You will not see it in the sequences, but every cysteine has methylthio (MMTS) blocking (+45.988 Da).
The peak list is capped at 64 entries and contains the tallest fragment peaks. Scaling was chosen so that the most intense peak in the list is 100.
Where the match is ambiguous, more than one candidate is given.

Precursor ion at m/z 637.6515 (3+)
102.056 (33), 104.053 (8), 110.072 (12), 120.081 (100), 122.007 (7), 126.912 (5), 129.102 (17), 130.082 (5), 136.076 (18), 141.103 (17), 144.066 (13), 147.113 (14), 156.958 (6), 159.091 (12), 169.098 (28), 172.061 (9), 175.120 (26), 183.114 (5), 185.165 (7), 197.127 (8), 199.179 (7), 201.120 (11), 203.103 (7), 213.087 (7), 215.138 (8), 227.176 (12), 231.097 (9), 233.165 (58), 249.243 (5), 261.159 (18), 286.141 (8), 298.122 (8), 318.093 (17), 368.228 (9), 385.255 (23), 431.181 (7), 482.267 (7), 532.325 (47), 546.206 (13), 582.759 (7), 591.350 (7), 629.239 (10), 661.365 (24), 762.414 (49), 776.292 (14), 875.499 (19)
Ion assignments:
102.056	imm E
120.081	imm F
141.103	int PA-CO
169.098	int PA
175.120	y(1)
197.127	int LT-H2O
203.103	int TE-CO
213.087	int TE-H2O
215.138	int LT
231.097	int TE
233.165	a(2)
261.159	b(2)
318.093	int PAC
368.228	y(3)-NH3
385.255	y(3)
431.181	int IPAC
532.325	y(4)
546.206	int PACLD
661.365	y(5)
762.414	y(6)
875.499	y(7)
Peptide candidates:
#1 FIPACLDTELTEFPLR, good
PTMs: only the fixed ones; Molecular formula: C87H135N19O25S2; Mass error: +0.5 ppm; Cleavages seen: 7 of 15; Measured neutral mass: 1909.933 Da; Order not shown by the fragments: F1-I2, P3-E9, P14-L15

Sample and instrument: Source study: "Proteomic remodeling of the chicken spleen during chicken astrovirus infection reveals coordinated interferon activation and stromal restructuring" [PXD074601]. Derived from Gallus gallus. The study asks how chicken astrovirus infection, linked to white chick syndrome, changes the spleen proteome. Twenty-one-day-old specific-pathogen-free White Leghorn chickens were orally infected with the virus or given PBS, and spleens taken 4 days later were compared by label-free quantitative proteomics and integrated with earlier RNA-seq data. Recorded for this sample: strain: specific-pathogen-free White Leghorn; material: spleen; time: 4 days post-infection. Proteolysis was carried out with trypsin. Spectra from Q Exactive.